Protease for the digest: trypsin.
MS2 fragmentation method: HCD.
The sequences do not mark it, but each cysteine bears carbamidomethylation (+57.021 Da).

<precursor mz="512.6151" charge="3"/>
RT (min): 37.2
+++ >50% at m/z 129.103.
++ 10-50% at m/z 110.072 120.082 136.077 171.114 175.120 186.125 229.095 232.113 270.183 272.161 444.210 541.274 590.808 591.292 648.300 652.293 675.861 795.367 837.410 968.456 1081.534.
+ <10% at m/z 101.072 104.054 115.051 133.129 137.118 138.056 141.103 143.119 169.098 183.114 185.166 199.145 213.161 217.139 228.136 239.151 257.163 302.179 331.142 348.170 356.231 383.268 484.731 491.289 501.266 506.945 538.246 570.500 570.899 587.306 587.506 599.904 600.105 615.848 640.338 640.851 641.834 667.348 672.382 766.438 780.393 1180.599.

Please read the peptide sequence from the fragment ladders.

The neutral mass of the precursor (m/z 512.6151, 3+) is 1534.823 Da.

We read the y series from the C-terminus, starting from water plus a proton (19.018):
y1 175.120: +156.102 = R
y ion 538.246: +363.126 = an unresolved gap
y ion 652.293: +114.047 = N
y ion 780.393: +128.100 = K
y ion 837.410: +57.017 = G
y ion 968.456: +131.046 = M
y ion 1081.534: +113.078 = L/I
y ion 1180.599: +99.065 = V
Subtracting the last y ion from MH+: 355.23 = an unresolved gap

From a start of one proton (1.007), the b ions read from the N-terminal end:
b2 186.125: +185.118 = a gap that may be G + K (this step gives no order)
b3 257.163: +71.038 = A
b4 356.231: +99.068 = V

The steps fix (185.118 Da)AVVLMGKN(363.126 Da)R, where a mass stands for residues that they leave open. L stands for leucine or isoleucine, which have the same mass.

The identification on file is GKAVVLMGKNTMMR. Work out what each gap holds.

- GK: calculated 185.116, observed 185.118
- TMM: calculated 363.129, observed 363.126
The whole peptide comes to 1534.815 Da, against 1534.823 measured.

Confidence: almost certain, 99%
Peak annotations: 104.054 [M immonium]; 120.082 [b3-18^2]; 169.098 [b2-17]; 175.120 [y1]; 186.125 [b2]; 239.151 [b3-18]; 257.163 [b3]; 270.183 [AVV internal]; 356.231 [b4]; 383.268 [AVVL internal]; 484.731 [y8^2]; 491.289 [b10-17^2]; 506.945 [p-17^3]; 538.246 [y4]; 541.274 [y9^2]; 590.808 [y10^2]; 615.848 [b12^2]; 640.338 [y11^2]; 652.293 [y5]; 667.348 [y12-17^2]; 675.861 [y12^2]; 780.393 [y6]; 837.410 [y7]; 968.456 [y8]; 1081.534 [y9]; 1180.599 [y10]